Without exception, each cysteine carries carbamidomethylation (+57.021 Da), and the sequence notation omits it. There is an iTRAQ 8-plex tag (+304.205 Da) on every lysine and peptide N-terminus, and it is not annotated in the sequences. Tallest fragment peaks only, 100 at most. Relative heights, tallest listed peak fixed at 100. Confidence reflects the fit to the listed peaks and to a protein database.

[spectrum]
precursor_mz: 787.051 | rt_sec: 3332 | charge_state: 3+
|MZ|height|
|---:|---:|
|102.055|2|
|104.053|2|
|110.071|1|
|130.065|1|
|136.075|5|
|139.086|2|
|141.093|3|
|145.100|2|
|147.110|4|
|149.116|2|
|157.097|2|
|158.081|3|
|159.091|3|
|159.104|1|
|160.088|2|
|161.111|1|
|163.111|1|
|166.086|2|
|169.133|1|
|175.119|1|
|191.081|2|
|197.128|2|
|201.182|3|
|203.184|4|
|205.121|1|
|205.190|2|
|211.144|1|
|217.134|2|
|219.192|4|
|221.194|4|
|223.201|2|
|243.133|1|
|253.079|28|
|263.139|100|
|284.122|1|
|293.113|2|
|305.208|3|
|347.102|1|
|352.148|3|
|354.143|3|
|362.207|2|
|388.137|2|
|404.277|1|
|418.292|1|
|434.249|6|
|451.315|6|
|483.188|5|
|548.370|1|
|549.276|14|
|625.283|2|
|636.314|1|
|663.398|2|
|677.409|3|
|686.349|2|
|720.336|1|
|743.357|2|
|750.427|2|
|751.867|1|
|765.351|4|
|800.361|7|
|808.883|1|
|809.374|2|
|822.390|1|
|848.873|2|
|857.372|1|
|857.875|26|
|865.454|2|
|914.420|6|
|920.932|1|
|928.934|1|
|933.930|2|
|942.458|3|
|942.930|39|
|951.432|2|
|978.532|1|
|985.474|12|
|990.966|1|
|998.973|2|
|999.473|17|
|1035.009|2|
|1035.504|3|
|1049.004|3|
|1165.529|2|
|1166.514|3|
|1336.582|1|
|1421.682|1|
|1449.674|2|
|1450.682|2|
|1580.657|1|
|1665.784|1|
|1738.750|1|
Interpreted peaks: 166.086 = y1, 263.139 = y2, 362.207 = y3, 434.249 = b1, 549.276 = b2, 636.314 = b3, 765.351 = b4, 951.432 = b5, 1165.529 = b7, 800.361 = b10++, 857.875 = b11++, 914.420 = b12++, 942.930 = b13++, 999.473 = b14++, 1049.004 = b15++, 848.873 = b11-H2O++, 933.930 = b13-H2O++, 990.966 = b14-NH3++, 169.133 = internal VP-CO, 197.128 = internal VP, 102.055 = Imm-E, 136.075 = Imm-Y, 159.091 = Imm-W
Plausible peptides:
  EDSEWVDRYDDIGLVPF, probability 99%
Mods: only the fixed ones
Calculated mass: 2358.1323 Da
Explained intensity: 59%
Bonds covered: 13 of 16
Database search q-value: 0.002
Specificity: one end was not made by the enzyme
Order not fixed by the main ion series: V6-D7, R8-D10

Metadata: The sample comes from Penaeus vannamei. Recorded for this sample: material: hepatopancreas; treatment: white spot syndrome virus infection; time: 12 h post infection. The digestion used trypsin. The mass spectrometer was Q Exactive HF.